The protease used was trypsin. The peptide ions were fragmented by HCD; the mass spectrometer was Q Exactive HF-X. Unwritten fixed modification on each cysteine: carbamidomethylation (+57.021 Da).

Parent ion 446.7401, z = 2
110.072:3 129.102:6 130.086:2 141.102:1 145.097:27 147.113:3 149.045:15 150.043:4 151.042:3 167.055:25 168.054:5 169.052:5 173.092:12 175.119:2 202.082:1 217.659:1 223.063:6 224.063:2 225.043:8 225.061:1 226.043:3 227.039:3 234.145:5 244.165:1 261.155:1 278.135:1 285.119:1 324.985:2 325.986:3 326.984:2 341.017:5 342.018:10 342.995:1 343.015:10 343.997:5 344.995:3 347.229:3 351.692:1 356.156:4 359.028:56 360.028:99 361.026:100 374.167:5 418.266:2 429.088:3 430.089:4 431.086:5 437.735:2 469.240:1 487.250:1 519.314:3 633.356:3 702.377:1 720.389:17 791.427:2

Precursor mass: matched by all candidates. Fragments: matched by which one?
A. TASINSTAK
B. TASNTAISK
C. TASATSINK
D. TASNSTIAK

B, which is TASNTAISK.

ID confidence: 0.99
Peaks accounted for:
129.102,y1-H2O
130.086,y1-NH3
145.097,a2
147.113,y1
173.092,b2
234.145,y2
347.229,y3
351.692,y7-H2O^2
356.156,b4-H2O
374.167,b4
418.266,y4
437.735,precursor-H2O^2
519.314,y5
633.356,y6
702.377,y7-H2O
720.389,y7
791.427,y8